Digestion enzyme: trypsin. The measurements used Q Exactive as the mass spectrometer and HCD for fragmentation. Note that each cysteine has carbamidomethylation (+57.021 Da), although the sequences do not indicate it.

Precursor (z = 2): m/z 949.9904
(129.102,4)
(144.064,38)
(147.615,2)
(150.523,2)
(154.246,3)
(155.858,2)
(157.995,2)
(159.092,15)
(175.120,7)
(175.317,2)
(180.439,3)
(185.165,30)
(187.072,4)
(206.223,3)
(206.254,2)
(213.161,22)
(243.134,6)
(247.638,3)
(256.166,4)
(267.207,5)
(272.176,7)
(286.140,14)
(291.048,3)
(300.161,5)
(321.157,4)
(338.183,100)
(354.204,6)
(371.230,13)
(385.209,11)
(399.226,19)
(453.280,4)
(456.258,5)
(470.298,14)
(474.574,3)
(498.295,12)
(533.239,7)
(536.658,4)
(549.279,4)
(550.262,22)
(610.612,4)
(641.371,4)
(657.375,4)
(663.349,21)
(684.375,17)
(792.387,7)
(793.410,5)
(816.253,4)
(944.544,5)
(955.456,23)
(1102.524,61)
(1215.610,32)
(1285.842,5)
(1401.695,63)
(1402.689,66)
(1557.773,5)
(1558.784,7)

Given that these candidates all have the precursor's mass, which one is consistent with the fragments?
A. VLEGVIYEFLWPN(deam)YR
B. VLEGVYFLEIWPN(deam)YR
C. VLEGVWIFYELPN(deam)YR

C, VLEGVWIFYELPN(deam)YR.

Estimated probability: 0.99
Explained peaks: imm. W = 159.092, y1 = 175.120, a2 = 185.165, int(EG) = 187.072, b2 = 213.161, int(LE) = 243.134, int(EGV) = 286.140, y2-NH3 = 321.157, y2 = 338.183, a4 = 371.230, b4 = 399.226, a5 = 470.298, b5 = 498.295, y4-NH3 = 533.239, y4 = 550.262, y5 = 663.349, b6 = 684.375, y6 = 792.387, y7 = 955.456, y8 = 1102.524, y9 = 1215.610, y10 = 1401.695, y10 isotope = 1402.689, y12 = 1557.773, y12 isotope = 1558.784